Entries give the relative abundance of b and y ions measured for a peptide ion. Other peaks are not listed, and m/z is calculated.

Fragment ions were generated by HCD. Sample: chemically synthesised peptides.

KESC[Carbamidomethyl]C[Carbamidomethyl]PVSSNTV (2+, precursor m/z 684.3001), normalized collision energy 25
118.0863 2 y1+
219.1339 30 y2+
258.1448 2 b2+
333.1768 6 y3+
345.1768 2 b3+
381.6491 1 b6++
420.2089 6 y4+
431.1833 2 b7++
474.6993 4 b8++
505.2075 7 b4+
507.2409 18 y5+
518.2153 1 b9++
575.2368 8 b10++
606.3093 1 y6+
625.7606 100 b11++
665.2382 32 b5+
703.3621 19 y7+
762.2909 1 b6+
861.3593 46 b7+
863.3928 3 y8+
948.3914 18 b8+
1023.4234 1 y9+
1035.4233 10 b9+
1110.4554 1 y10+
1149.4663 14 b10+
1250.5140 2 b11+

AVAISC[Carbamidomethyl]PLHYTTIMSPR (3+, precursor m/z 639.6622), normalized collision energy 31
171.1128 47 b2+
175.1190 2 y1+
242.1499 31 b3+
355.2340 2 b4+
359.2037 6 y3+
490.2442 10 y4+
553.2766 18 y9++
603.3283 4 y5+
609.8186 3 y10++
658.3450 42 y11++
704.3760 8 y6+
738.3604 21 y12++
781.8763 73 y13++
805.4236 20 y7+
838.4184 31 y14++
873.9370 100 y15++
923.4711 1 y16++
968.4870 30 y8+
1105.5459 21 y9+
1218.6300 4 y10+
1315.6827 20 y11+
1475.7134 1 y12+
1562.7454 2 y13+

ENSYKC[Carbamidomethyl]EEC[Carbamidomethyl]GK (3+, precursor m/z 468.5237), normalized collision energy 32
147.1128 33 y1+
204.1343 45 y2+
364.1649 58 y3+
455.6915 100 y7++
493.2075 52 y4+
537.2231 26 y8++
580.7392 94 y9++
622.2501 40 y5+
637.7606 20 y10++
782.2808 81 y6+
910.3757 29 y7+

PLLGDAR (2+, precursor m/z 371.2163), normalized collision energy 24
175.1190 3 y1+
211.1441 42 b2+
246.1561 50 y2+
266.1479 1 y5++
322.6899 1 y6++
324.2282 5 b3+
361.1830 2 y3+
381.2496 1 b4+
418.2045 25 y4+
496.2766 8 b5+
531.2885 100 y5+
567.3137 1 b6+
644.3726 38 y6+

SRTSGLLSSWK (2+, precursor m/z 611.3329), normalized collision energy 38
147.1128 83 y1+
244.1404 12 b2+
301.6665 2 b6++
333.1921 47 y2+
345.1881 5 b3+
358.2085 3 b7++
401.7245 4 b8++
420.2242 20 y3+
432.2201 3 b4+
489.2416 25 b5+
507.2562 19 y4+
602.3256 100 b6+
620.3402 8 y5+
715.4097 44 b7+
733.4243 3 y6+
790.4457 4 y7+
802.4418 34 b8+
877.4778 5 y8+
889.4738 76 b9+
978.5255 5 y9+
1075.5531 8 b10+